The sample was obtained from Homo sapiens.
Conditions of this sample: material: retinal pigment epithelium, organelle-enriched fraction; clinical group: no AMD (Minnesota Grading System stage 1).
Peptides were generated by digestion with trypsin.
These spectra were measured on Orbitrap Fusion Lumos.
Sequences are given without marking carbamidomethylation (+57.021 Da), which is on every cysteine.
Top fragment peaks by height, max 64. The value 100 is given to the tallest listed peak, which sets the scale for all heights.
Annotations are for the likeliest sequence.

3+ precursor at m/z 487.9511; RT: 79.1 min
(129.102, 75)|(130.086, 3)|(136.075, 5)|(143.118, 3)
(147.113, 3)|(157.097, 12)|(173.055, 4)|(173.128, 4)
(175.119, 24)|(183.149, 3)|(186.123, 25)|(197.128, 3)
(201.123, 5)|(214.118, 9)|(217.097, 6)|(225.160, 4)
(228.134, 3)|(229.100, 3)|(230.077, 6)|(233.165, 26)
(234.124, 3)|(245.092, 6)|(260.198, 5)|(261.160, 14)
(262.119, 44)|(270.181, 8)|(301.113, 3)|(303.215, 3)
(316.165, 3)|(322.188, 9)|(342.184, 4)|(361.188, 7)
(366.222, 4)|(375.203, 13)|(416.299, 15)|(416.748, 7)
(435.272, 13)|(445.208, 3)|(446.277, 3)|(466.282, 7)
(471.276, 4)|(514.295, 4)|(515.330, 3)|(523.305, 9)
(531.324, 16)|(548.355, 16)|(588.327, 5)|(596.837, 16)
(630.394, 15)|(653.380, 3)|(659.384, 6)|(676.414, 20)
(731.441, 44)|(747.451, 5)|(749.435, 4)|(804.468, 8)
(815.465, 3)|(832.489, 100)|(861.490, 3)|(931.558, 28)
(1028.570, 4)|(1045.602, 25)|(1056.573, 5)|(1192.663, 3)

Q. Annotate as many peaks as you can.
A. {"175.12": "y1 +R", "303.22": "y2 +K", "416.30": "y3 +L", "531.32": "y4 +D", "630.39": "y5 +V", "731.44": "y6 +T", "366.22": "y6^2", "832.49": "y7 +T", "416.75": "y7^2", "931.56": "y8 +V", "466.28": "y8^2", "1045.60": "y9 +N", "523.31": "y9^2", "1192.66": "y10 +F", "596.84": "y10^2", "653.38": "y11^2 +I", "157.10": "b2 +GV", "270.18": "b3 +I", "514.30": "y4-17", "815.47": "y7-17", "1028.57": "y9-17", "588.33": "y10-17^2", "129.10": "a2", "173.13": "VT-28 internal", "186.12": "NV-28 internal", "201.12": "VT internal", "214.12": "NV internal", "233.17": "IF-28 internal", "234.12": "FN-28 internal", "261.16": "IF internal", "262.12": "FN internal", "361.19": "FNV internal", "375.20": "IFN internal"}

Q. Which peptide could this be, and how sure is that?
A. GVIFNVTTVDLKR, probability 0.99

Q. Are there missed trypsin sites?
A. 1 in total, after K12.

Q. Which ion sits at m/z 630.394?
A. The peak at m/z 630.394 is the ion y5, which here means the last 5 residues (VDLKR), charge 1+.

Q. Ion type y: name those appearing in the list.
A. y1, y2, y3, y4, y5, y6, y7, y8, y9, y10 and y11.